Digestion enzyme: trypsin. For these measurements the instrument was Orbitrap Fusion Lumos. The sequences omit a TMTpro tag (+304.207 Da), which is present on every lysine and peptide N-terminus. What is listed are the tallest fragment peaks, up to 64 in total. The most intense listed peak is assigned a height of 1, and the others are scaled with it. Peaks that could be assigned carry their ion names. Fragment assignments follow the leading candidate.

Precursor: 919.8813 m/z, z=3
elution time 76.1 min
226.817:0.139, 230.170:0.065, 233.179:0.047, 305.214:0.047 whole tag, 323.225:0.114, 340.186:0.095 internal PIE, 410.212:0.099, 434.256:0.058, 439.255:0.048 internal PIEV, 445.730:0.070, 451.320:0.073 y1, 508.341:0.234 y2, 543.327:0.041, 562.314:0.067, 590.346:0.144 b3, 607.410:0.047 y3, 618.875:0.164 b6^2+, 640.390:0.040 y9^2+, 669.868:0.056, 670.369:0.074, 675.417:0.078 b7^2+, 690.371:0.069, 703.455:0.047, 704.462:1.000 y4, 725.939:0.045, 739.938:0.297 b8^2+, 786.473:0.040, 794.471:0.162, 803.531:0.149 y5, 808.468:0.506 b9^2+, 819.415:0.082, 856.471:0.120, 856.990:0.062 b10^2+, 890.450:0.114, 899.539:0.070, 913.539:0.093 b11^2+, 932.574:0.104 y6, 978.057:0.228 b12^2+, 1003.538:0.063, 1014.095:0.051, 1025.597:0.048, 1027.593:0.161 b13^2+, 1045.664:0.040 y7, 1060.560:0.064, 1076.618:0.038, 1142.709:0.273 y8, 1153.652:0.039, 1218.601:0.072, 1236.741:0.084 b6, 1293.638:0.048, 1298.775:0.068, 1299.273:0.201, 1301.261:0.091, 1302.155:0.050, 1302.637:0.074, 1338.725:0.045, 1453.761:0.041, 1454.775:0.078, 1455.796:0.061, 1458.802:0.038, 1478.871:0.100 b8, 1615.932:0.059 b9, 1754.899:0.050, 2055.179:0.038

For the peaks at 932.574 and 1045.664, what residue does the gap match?
It works out to 113.090, which fits leucine or isoleucine (L/I) (residue mass 113.084).

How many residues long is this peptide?
A total of 17 residues.

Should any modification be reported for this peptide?
No reportable modification.

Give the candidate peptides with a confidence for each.
GLDVKDLEHPIEVPVGK (0.99)

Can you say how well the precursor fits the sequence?
The mass error is -1.4 ppm, as the calculated m/z is 919.8825.

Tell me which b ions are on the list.
b3, b6, b7, b8, b9, b10, b11, b12 and b13.

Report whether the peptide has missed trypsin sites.
1 left uncut: after K5.

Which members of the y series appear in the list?
y1, y2, y3, y4, y5, y6, y7, y8 and y9.